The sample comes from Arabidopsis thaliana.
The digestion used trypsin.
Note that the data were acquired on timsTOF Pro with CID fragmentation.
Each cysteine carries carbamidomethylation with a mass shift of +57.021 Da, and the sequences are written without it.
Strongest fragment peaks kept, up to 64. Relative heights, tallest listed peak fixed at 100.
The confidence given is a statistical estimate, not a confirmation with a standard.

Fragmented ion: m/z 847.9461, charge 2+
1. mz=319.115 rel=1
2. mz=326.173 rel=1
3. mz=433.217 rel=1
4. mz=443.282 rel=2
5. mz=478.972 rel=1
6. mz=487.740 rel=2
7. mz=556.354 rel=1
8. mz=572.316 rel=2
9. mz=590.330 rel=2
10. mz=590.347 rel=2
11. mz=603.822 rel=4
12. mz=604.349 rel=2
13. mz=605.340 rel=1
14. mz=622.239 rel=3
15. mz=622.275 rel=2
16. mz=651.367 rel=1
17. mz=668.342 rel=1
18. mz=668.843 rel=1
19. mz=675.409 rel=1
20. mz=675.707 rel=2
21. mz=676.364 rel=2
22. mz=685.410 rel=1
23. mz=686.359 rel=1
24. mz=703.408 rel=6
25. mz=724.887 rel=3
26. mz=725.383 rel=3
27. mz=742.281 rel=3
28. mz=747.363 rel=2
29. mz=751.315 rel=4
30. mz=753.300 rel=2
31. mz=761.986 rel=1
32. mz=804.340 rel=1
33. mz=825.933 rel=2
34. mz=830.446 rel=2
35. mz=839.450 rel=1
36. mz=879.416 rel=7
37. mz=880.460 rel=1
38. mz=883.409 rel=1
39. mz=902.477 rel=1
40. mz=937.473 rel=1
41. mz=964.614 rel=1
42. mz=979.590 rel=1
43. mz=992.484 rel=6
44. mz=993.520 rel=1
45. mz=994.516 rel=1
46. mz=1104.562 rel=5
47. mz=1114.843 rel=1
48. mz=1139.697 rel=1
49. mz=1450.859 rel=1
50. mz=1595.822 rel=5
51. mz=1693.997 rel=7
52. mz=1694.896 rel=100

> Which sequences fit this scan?
1. VFLETLIKETGCER (99%)

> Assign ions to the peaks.
487.740 is y8-H2O^2; 572.316 is b5-H2O; 590.330 is b5; 603.822 is y10^2; 622.275 is y5; 668.342 is y11^2; 668.843 is y11^2 13C; 685.410 is b6-H2O; 703.408 is b6; 724.887 is y12^2; 725.383 is y12^2 13C; 751.315 is y6; 839.450 is parent-NH3^2; 879.416 is y7; 992.484 is y8; 1595.822 is y13; 1694.896 is parent

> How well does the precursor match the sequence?
With a calculated m/z of 847.9427, the error comes to +4.0 ppm.

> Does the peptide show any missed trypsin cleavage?
1: after K8.

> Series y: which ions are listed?
y5, y6, y7, y8, y10, y11, y12 and y13.

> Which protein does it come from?
DUF1995 domain-containing protein (C24_LOCUS23364, A0A5S9Y7W3), residues 145 to 158 (shared; other genes: 3).